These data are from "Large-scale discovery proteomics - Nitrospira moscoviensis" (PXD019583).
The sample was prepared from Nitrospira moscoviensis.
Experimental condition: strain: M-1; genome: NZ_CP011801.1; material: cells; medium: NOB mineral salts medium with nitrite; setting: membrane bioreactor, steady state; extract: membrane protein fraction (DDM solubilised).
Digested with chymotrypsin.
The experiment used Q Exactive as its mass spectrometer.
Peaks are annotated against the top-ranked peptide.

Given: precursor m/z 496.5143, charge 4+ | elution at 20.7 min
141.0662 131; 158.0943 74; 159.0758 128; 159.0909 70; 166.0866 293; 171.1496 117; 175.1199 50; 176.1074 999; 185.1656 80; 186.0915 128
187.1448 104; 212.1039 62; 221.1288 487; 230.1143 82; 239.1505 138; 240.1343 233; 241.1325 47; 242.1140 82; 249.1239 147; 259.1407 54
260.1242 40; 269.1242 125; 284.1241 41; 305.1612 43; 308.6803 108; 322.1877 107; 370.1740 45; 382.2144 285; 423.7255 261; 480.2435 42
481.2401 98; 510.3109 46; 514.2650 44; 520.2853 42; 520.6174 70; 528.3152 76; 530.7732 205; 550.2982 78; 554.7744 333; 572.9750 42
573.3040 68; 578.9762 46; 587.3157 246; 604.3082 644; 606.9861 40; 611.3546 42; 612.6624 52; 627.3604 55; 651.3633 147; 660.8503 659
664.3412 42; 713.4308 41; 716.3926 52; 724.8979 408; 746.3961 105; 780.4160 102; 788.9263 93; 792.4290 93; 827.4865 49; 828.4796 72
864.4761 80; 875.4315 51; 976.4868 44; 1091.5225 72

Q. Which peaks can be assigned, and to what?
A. 660.8503 (y11 2+), 604.3082 (y10 2+), 221.1288 (a2), 724.8979 (y12 2+), 554.7744 (y9 2+), 166.0866 (y1), 382.2144 (y6 2+), 249.1239 (b2), 141.0662 (int TG-H2O), 159.0758 (int TG), 322.1877 (y2), 746.3961 (y6-NH3), 780.4160 (y13-NH3 2+), 788.9263 (y13 2+), 230.1143 (int TQ), 242.1140 (int TGT-H2O), 550.2982 (y4), 1091.5225 (y9-NH3), 212.1039 (int TQ-H2O), 612.6624 (y16 3+), 875.4315 (y7-NH3), 578.9762 (y15 3+), 976.4868 (y8-NH3), 305.1612 (y2-NH3), 260.1242 (int TGT)

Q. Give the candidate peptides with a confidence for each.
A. FTGTQKIVDTEGRVERF
Confidence: confident, 99%

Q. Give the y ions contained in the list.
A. y1, y2, y4, y6, y9, y10, y11, y12, y13, y15 and y16.